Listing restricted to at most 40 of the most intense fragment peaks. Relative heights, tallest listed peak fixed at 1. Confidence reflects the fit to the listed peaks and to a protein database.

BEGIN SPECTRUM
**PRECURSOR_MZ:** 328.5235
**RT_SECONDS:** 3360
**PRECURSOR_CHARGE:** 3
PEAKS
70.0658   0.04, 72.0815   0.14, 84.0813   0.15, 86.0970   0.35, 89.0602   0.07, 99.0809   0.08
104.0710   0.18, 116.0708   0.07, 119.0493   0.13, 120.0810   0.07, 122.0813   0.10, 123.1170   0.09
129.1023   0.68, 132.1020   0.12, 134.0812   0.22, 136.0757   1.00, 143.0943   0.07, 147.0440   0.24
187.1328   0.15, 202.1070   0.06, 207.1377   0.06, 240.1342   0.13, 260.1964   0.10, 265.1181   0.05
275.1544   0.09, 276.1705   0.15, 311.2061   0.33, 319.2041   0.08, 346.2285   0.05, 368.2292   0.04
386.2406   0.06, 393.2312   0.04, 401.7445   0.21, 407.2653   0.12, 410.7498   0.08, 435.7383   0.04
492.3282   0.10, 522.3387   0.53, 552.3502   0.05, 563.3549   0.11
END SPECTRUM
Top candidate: YEKGVFKL - secure, 99%
Monoisotopic mass: 982.5488 Da | Precursor mass error: -0.1 ppm | Matched intensity: 39% | Backbone bonds with an ion: 6 of 7 | Protein: Ubiquitin-conjugating enzyme E2 T (UBE2T, Q9NPD8) | Residues: 46-53 | Taxon: Homo sapiens | Neutral mass: 982.549 Da | Stretches of unproven order: G4-V5
Peak identities: 132.1020 = y1 +L | 260.1964 = y2 +K | 407.2653 = y3 +F | 563.3549 = y5 +GV | 346.2285 = y6++ +K | 410.7498 = y7++ +E | 401.7445 = y7-H2O++ | 265.1181 = a2 | 72.0815 = V immonium | 84.0813 = K-NH3 immonium | 86.0970 = L/I immonium | 120.0810 = F immonium | 136.0757 = Y immonium

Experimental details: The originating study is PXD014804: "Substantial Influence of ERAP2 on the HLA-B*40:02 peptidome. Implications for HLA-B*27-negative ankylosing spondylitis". Sample: Homo sapiens. Sample conditions: strain: HMy2.C1R transfected with HLA-B*40:02; material: B lymphoblastoid cells; extract: HLA class I-bound peptides (W6/32 immunoaffinity, acid elution). The peptides were measured without protease digestion. Measured on Q Exactive (HCD).